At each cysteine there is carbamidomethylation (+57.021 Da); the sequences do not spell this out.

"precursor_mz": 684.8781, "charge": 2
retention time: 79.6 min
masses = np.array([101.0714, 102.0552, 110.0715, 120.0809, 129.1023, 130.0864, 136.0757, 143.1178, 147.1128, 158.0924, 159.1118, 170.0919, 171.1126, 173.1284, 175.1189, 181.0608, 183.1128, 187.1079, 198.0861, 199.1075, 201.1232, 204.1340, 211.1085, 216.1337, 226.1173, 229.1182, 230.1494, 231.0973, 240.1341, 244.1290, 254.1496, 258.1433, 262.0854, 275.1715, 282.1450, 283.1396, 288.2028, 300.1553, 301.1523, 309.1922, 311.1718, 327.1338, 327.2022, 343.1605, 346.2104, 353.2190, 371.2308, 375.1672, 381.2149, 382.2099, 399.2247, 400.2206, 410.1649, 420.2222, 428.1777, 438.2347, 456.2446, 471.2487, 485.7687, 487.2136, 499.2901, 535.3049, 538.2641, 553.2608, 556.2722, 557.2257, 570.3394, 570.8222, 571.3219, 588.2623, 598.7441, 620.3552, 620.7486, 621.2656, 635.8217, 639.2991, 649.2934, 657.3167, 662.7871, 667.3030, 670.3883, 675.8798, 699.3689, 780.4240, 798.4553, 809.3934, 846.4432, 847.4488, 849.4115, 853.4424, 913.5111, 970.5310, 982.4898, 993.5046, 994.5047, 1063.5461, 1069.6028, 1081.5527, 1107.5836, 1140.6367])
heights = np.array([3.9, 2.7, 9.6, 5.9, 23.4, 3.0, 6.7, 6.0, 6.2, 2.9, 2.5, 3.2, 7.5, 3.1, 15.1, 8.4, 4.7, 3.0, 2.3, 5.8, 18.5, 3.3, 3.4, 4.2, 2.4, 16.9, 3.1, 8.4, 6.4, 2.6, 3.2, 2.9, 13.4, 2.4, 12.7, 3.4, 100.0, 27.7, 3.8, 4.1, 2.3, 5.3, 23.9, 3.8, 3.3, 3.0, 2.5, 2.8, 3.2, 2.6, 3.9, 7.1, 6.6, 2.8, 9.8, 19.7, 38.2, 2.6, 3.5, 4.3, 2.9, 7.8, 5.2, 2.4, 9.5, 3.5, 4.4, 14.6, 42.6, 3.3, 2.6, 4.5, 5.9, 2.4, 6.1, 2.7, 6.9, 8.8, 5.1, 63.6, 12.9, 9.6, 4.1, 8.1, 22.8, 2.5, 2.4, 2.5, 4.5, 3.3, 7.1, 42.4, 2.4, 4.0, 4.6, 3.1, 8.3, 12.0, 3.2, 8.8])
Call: EVAVGDKVPADIR
Match probability: 50%
Not ruled out: EVAVGDKVPADLR - 50%
Measured neutral mass: 1367.742 Da
Labelled peaks (best match): 102.0552 is a1; 143.1178 is internal VA-28; 158.0924 is y1-17; 171.1126 is internal VA; 175.1189 is y1; 201.1232 is a2; 211.1085 is b2-18; 216.1337 is internal DK-28; 229.1182 is b2; 244.1290 is internal DK; 282.1450 is b3-18; 288.2028 is y2; 300.1553 is b3; 301.1523 is internal GDK; 327.2022 is internal VAVG; 343.1605 is internal AVGD; 371.2308 is a4; 381.2149 is b4-18; 399.2247 is b4; 400.2206 is internal VGDK; 438.2347 is b5-18; 456.2446 is b5; 485.7687 is y9^2; 535.3049 is y10^2; 553.2608 is b6-18; 570.8222 is y11^2; 571.3219 is y5; 620.3552 is y12^2; 670.3883 is y6; 699.3689 is b7; 780.4240 is b8-18; 913.5111 is y8; 970.5310 is y9; 1063.5461 is b11-18; 1069.6028 is y10; 1081.5527 is b11; 1140.6367 is y11

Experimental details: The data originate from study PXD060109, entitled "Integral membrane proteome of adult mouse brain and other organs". In terms of species, the sample is from Mus musculus. Sample conditions: genotype: wild type; material: skeletal muscle; extract: integral membrane fraction (carbonate-extracted); time: adult. The enzyme used for digestion was trypsin.